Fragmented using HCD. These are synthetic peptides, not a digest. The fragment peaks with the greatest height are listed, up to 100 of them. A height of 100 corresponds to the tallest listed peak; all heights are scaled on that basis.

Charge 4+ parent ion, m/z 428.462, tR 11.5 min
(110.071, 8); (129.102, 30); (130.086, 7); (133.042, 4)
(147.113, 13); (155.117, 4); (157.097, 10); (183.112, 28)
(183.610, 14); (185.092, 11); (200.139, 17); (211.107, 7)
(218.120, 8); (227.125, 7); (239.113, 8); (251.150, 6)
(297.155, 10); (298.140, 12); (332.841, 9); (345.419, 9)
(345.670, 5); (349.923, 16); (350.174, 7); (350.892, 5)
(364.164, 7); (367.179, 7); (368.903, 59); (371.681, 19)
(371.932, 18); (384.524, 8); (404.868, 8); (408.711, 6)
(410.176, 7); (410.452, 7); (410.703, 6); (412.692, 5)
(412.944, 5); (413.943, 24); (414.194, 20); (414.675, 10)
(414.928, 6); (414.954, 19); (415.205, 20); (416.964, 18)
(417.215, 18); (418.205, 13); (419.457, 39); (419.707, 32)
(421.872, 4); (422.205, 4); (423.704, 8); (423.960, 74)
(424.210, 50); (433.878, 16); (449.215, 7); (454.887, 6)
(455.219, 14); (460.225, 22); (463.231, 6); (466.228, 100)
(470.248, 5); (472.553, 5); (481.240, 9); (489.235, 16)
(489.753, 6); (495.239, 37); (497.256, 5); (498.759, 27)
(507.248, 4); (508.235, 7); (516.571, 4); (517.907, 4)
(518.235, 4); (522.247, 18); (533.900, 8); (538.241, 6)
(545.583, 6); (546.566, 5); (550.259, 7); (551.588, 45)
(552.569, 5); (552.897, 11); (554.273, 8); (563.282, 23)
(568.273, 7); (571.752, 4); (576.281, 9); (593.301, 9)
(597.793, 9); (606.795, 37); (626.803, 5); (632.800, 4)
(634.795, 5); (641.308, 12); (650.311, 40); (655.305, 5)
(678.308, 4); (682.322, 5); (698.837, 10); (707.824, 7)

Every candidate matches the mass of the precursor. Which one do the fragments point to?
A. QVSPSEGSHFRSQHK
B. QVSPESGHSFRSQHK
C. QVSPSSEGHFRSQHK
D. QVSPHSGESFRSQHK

Option C. b and y ions with a match: 10 for A, 10 for B, 13 for C and 10 for D.

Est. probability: 99%
Peaks accounted for:
Imm-H 110.07
y1-H2O 129.10
y1-NH3 130.09
y1 147.11
int(SP-CO) 157.10
int(SP) 185.09
a2 200.14
b2-NH3 211.11
b3-H2O 297.16
b3-NH3 298.14
y8 3+ 332.84
y12 4+ 349.92
y12 4+ isotope 350.17
y13 4+ 371.68
y13 4+ isotope 371.93
b11 3+ 404.87
precursor-H2O 4+ 423.96
precursor-NH3 4+ 424.21
b12 3+ 433.88
y12 3+ 466.23
y7 2+ 470.25
b5-H2O 481.24
y8-H2O 2+ 489.75
y13 3+ 495.24
y8 2+ 498.76
b14 3+ 522.25
y9-H2O 2+ 554.27
y9 2+ 563.28
b6-H2O 568.27
b11-H2O 2+ 597.79
b11 2+ 606.80
b12-H2O 2+ 641.31
b12 2+ 650.31
y12 2+ 698.84